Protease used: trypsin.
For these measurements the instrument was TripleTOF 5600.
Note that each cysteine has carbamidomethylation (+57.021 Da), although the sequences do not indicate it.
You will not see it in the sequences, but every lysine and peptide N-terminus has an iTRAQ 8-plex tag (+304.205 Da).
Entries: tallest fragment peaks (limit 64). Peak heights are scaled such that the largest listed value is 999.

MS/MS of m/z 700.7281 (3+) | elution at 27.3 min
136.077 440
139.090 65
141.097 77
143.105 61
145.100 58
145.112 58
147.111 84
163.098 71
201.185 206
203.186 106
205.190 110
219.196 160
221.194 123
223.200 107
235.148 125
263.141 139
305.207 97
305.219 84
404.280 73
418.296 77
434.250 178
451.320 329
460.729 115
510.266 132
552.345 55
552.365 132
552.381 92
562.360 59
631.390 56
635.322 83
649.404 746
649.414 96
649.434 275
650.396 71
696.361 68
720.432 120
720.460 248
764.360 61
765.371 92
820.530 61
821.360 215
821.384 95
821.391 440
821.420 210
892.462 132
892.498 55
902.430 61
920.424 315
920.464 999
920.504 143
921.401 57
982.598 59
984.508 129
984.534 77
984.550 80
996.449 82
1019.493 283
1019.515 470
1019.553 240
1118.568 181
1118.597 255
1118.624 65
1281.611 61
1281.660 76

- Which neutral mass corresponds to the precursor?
  2099.162 Da. Working: subtract the proton mass 1.00728 from the m/z, then multiply by 3.

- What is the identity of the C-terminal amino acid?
  Lysine (K)

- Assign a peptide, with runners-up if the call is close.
  #1 ESNEGVVVYVAPTK | 99%

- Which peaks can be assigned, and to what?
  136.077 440 imm. Y
139.090 65 unknown
141.097 77 unknown
143.105 61 unknown
145.100 58 unknown
145.112 58 unknown
147.111 84 unknown
163.098 71 unknown
201.185 206 unknown
203.186 106 unknown
205.190 110 unknown
219.196 160 unknown
221.194 123 unknown
223.200 107 unknown
235.148 125 unknown
263.141 139 unknown
305.207 97 unknown
305.219 84 unknown
404.280 73 unknown
418.296 77 unknown
434.250 178 b1
451.320 329 y1
460.729 115 unknown
510.266 132 unknown
552.345 55 unknown
552.365 132 y2
552.381 92 unknown
562.360 59 unknown
631.390 56 y9-H2O^2+
635.322 83 b3
649.404 746 unknown
649.414 96 y3
649.434 275 unknown
650.396 71 unknown
696.361 68 unknown
720.432 120 unknown
720.460 248 y4
764.360 61 b4
765.371 92 unknown
820.530 61 unknown
821.360 215 unknown
821.384 95 unknown
821.391 440 b5
821.420 210 unknown
892.462 132 a6
892.498 55 unknown
902.430 61 unknown
920.424 315 unknown
920.464 999 b6
920.504 143 unknown
921.401 57 unknown
982.598 59 y6
984.508 129 unknown
984.534 77 unknown
984.550 80 unknown
996.449 82 unknown
1019.493 283 unknown
1019.515 470 b7
1019.553 240 unknown
1118.568 181 unknown
1118.597 255 b8
1118.624 65 unknown
1281.611 61 unknown
1281.660 76 b9